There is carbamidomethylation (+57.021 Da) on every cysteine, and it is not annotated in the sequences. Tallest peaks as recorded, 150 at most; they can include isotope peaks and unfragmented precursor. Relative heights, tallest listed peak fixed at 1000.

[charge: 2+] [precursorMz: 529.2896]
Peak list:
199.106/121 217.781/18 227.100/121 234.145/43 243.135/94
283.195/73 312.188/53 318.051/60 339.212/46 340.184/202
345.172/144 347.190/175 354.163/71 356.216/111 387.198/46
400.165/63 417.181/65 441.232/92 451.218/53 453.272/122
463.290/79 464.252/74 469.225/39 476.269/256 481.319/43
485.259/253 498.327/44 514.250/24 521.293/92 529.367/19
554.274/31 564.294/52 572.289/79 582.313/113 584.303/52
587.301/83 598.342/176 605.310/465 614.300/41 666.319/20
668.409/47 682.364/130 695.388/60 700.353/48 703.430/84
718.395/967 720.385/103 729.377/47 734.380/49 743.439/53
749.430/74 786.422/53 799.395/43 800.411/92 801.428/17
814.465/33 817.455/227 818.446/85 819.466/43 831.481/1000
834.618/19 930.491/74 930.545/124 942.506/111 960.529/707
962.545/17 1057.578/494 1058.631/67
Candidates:
1) PEILELESK [confident]
PTMs: none
Molecular formula: C47H80N10O17
Error: -5.3 ppm
Share of listed intensity explained: 65%
Backbone bonds with an ion: 7 of 8
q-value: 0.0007
Protein match: A-kinase anchor protein 12 (Akap12, Q9WTQ5)
Protein positions: 1497-1505
Taxon: Mus musculus
Neutral mass: 1056.565 Da
Cleavage: one end was not made by the enzyme
Stretches of unproven order: S8-K9
Ions assigned:
  199.11 a2
  227.10 b2
  234.15 y2
  243.14 int. EI
  312.19 a3
  340.18 b3
  345.17 y3-H2O
  356.22 int. EIL
  453.27 b4
  476.27 y4
  485.26 int. EILE
  564.29 b5-H2O
  582.31 b5
  587.30 y5-H2O
  605.31 y5
  695.39 b6
  718.40 y6
  814.47 y7-NH3
  831.48 y7
  942.51 y8-H2O
  960.53 y8
  1057.58 precursor

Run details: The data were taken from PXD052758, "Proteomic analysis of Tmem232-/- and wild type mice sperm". The sample was taken from Mus musculus. Experimental condition: material: sperm from caudal epididymis; time: 8 weeks old; multiplexed genotypes: Tmem232 knockout and wild type. Enzyme: trypsin. MS instrument: timsTOF Pro. Fragments with a clear isotope pattern were recalculated as singly charged ions.